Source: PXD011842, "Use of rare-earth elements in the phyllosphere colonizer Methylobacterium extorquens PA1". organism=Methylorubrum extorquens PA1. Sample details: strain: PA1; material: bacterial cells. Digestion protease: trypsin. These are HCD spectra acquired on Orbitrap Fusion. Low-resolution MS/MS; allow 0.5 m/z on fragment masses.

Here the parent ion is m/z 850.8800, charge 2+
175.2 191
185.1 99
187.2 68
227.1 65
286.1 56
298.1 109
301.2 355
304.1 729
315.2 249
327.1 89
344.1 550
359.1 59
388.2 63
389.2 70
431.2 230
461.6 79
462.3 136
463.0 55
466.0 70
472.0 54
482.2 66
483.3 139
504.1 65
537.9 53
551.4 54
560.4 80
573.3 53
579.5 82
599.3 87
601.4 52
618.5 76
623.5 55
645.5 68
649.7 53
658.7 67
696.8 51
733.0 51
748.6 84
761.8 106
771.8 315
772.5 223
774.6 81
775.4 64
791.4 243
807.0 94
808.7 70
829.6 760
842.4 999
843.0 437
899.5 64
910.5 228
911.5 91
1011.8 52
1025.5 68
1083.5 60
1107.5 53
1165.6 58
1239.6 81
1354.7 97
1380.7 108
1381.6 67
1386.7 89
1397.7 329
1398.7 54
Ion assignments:
175.2,y1+
298.1,b2-NH3+
304.1,y2+
315.2,b2+
560.4,b4-NH3+
601.4,y5-NH3+
618.5,y5+
771.8,y12++
791.4,b6+
842.4,p-H2O++
910.5,y7+
911.5,y7+ 13C
1025.5,y8+
1083.5,b8+
1107.5,y9-NH3+
1380.7,b11-NH3+
1381.6,b11-NH3+ 13C
1386.7,y11+
1397.7,b11+
1398.7,b11+ 13C
Peptide call: (carb)-DRYVVDYEQADER
Estimated confidence: 80%